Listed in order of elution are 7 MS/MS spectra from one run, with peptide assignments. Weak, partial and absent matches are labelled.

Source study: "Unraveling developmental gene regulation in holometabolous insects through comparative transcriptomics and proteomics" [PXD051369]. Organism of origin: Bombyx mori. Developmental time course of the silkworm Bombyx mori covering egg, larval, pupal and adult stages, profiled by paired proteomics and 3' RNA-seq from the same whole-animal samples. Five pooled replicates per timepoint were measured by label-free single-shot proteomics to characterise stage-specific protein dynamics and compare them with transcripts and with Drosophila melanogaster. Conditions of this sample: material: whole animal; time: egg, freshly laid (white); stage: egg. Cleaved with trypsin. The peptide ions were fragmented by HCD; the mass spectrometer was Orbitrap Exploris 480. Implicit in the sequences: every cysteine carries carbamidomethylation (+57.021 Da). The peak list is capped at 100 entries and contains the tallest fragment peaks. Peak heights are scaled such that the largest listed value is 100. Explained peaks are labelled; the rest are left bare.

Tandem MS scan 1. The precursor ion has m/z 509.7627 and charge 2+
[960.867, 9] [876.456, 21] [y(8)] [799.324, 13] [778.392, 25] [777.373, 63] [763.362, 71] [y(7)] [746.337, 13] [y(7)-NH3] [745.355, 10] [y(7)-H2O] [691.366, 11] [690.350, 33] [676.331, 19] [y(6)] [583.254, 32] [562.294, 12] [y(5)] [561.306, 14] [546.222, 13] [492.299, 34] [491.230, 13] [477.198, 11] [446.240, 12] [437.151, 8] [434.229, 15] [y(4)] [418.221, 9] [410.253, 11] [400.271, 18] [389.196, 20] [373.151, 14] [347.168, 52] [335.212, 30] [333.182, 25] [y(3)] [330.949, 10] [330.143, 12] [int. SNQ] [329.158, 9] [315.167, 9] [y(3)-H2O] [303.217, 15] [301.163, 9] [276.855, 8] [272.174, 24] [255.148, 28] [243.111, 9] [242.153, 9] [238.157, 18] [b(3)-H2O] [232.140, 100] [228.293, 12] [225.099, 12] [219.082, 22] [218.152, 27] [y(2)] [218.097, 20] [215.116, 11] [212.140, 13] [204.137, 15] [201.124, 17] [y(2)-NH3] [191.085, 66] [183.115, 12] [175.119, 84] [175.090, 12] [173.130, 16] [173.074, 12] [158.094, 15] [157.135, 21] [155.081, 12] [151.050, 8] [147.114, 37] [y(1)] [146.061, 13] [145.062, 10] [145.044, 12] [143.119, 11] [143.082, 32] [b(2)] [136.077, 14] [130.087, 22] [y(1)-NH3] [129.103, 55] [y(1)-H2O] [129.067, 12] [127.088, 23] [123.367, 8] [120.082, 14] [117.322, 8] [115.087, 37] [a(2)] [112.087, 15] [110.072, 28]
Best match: AAISNQTN[Deamidated]AK
Reliability: confident, 98%
Bonds covered: 8 of 9

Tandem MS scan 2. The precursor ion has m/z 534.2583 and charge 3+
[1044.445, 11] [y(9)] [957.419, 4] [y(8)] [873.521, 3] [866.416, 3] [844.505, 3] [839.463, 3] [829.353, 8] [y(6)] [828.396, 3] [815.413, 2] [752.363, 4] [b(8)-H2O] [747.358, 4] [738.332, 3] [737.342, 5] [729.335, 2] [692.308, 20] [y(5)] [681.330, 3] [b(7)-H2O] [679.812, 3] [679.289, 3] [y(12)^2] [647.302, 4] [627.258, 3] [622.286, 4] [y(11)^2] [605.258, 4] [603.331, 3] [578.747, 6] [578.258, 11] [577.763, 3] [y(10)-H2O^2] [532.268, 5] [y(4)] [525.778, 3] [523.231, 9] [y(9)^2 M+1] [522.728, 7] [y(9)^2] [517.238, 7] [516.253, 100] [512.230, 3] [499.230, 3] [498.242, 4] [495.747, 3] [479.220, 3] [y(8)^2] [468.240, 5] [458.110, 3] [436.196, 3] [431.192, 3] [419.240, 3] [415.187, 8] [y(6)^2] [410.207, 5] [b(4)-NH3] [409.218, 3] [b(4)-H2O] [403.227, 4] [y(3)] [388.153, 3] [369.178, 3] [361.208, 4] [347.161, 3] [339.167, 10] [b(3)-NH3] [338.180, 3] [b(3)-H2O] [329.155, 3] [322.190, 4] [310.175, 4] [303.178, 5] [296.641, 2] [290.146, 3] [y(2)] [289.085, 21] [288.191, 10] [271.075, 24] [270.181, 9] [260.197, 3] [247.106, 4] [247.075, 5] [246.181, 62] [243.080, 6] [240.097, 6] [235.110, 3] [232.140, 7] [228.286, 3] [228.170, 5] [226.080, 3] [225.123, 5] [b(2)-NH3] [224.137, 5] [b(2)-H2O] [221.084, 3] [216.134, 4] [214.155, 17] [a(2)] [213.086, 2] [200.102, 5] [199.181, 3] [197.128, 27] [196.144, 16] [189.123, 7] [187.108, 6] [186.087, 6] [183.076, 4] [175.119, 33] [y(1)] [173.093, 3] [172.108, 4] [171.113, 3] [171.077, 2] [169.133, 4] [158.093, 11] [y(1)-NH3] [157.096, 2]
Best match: QINAQSGAHCELDR as its M+2 isotope
Reliability: fairly confident, 90%
Bonds covered: 10 of 13

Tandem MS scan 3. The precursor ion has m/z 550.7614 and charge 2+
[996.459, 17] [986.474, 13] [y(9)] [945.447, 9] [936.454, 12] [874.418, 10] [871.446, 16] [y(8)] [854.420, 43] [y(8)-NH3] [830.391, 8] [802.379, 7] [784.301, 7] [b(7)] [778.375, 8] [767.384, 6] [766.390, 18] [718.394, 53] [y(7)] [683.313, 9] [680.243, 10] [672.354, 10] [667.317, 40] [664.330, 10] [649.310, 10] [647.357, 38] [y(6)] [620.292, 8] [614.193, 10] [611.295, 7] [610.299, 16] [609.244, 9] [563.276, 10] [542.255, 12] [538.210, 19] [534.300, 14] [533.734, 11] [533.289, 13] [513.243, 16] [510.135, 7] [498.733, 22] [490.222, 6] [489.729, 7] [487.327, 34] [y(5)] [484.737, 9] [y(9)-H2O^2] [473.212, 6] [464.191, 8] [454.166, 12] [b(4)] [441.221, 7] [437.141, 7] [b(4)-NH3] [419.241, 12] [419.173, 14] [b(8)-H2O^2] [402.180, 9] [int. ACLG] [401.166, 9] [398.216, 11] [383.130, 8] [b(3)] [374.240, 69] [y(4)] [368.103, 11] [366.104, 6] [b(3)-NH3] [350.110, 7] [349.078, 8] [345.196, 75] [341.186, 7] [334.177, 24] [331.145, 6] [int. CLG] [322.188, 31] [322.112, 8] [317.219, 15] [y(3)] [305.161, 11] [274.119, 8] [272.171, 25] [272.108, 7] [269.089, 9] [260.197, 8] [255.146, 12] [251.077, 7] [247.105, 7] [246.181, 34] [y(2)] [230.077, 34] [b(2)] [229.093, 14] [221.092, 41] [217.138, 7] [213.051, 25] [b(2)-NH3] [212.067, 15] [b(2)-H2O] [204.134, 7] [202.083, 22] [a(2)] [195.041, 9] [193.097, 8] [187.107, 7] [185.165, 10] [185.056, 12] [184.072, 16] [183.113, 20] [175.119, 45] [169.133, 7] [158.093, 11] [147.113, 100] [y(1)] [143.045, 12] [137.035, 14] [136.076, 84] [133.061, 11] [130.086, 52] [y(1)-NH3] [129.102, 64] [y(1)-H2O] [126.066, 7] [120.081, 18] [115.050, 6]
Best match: NDH[Oxidation]ACLGAVK
Reliability: fairly confident, 90%
Bonds covered: 9 of 9

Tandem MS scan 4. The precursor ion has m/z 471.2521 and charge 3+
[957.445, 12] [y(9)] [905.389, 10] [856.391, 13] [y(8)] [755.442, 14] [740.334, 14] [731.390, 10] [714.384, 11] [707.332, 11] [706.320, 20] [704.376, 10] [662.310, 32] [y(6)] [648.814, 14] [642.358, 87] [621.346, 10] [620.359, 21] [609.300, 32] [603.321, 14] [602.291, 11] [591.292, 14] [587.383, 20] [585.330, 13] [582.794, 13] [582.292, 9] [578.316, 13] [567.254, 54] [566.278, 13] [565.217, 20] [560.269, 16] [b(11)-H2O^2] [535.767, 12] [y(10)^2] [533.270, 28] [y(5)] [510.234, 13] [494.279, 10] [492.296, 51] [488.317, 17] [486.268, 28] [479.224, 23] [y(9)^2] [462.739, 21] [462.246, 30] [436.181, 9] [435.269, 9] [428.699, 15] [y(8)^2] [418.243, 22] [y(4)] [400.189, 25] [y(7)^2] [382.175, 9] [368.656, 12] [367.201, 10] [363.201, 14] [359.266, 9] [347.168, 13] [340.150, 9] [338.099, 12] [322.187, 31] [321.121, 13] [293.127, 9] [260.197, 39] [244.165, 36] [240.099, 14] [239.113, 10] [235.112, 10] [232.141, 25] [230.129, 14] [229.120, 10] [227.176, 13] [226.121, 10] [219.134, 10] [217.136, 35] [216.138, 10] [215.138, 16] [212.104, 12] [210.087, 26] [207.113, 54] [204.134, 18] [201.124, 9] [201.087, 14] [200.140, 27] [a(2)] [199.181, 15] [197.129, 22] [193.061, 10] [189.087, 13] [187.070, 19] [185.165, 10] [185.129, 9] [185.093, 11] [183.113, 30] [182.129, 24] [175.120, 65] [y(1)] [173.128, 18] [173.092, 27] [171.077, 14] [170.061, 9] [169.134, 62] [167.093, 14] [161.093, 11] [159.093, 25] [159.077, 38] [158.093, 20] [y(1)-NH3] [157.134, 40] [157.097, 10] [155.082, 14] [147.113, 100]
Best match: QVLLTGHEDGSVR as its M+1 isotope
Reliability: fairly confident, 95%
Bonds covered: 8 of 12

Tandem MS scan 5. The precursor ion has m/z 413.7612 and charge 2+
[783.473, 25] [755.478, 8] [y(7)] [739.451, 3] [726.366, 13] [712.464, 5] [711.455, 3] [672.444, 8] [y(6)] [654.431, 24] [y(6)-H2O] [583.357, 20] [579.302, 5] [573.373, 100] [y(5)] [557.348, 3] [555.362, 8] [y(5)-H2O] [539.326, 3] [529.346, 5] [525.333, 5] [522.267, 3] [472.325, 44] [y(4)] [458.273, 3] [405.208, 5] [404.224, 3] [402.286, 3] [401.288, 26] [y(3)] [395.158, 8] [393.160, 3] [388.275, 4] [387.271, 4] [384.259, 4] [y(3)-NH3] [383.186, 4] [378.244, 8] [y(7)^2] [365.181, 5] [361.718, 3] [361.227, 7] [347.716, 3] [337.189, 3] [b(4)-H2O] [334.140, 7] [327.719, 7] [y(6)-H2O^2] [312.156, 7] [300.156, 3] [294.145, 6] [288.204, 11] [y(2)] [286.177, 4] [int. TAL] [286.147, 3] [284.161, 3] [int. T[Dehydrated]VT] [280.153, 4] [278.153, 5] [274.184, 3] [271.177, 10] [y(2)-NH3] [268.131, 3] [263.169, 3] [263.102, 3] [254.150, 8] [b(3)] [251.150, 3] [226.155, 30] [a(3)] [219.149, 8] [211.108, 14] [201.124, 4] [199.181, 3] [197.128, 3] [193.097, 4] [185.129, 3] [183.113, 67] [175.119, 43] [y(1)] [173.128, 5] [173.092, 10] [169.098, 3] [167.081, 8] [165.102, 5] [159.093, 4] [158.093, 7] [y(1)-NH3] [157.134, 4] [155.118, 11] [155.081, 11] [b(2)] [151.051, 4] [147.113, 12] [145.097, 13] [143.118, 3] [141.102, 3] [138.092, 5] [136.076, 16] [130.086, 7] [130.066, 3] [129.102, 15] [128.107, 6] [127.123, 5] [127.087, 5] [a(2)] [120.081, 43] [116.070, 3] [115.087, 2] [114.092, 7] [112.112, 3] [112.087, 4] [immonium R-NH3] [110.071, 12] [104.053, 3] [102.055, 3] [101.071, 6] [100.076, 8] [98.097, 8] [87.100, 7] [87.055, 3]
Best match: AT[Dehydrated]VTALLR
Reliability: doubtful, 35%
Also possible: ATVT[Dehydrated]ALLR, doubtful, 15%

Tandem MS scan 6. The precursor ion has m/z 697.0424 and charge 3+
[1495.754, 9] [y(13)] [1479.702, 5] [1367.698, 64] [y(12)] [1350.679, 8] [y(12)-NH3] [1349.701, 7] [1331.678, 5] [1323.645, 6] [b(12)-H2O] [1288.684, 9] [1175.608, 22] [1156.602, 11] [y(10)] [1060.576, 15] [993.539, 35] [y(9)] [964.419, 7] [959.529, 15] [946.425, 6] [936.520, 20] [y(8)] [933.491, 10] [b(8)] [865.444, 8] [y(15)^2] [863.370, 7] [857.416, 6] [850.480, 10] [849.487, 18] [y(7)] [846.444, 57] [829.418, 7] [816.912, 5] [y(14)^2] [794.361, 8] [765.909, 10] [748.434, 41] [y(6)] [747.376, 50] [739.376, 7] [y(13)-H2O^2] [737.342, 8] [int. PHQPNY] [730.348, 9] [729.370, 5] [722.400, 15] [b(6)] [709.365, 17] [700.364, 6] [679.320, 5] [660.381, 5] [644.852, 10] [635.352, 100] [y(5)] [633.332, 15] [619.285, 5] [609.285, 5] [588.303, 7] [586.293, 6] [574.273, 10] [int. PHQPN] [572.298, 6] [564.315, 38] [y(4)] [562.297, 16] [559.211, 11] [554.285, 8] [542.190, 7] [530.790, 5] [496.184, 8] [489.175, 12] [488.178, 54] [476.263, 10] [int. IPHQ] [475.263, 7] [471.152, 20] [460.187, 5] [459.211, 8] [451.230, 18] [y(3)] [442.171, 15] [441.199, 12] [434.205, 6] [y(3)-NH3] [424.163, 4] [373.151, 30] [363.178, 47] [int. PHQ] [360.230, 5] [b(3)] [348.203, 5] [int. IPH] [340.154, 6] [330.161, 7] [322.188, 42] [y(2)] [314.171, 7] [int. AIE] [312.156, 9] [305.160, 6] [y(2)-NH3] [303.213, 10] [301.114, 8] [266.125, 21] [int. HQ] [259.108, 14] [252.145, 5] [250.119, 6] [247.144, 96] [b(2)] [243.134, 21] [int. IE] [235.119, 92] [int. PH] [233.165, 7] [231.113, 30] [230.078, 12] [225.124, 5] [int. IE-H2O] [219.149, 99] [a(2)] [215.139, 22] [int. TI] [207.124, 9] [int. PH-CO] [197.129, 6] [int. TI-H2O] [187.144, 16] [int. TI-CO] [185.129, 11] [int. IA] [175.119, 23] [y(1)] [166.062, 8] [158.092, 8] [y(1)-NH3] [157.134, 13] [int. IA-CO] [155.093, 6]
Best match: VFIPHQPNYGSTIAIEFR
Reliability: fairly confident, 90%
Bonds covered: 15 of 17
Source protein: acid phosphatase (101745576, A0A8R2AJB4)

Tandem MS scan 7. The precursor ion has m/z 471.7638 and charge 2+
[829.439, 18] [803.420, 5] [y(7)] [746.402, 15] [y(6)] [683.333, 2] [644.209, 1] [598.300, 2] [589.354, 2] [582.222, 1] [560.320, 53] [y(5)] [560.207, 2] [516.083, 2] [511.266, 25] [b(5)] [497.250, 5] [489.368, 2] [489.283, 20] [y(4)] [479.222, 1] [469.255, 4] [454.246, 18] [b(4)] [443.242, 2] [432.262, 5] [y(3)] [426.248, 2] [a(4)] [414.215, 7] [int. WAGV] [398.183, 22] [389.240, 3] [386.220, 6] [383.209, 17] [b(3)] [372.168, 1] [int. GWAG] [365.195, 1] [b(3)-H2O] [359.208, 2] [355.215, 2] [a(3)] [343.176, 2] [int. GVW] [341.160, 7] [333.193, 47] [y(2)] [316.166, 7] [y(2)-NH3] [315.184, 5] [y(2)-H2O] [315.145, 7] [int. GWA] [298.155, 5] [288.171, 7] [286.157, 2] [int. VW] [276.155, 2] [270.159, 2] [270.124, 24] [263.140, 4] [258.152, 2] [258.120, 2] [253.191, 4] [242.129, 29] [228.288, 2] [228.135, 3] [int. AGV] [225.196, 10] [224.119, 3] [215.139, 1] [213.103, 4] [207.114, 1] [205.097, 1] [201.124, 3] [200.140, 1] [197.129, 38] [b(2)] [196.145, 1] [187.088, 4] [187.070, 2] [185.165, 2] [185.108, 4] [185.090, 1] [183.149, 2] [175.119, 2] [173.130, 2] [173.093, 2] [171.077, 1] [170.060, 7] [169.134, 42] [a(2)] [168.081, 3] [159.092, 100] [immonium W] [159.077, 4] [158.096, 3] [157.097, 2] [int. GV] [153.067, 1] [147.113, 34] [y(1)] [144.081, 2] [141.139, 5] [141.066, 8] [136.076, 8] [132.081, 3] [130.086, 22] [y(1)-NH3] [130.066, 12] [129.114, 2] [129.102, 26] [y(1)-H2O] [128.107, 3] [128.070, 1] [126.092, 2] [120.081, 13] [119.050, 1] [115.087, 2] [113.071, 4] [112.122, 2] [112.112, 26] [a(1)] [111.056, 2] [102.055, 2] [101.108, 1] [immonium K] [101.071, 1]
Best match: [Delta:H(2)C(2)]-LGWAGVWK
Reliability: fairly confident, 90%
Bonds covered: 7 of 7
Source protein: Phosphate carrier protein, mitochondrial (733022, Q1HPL2)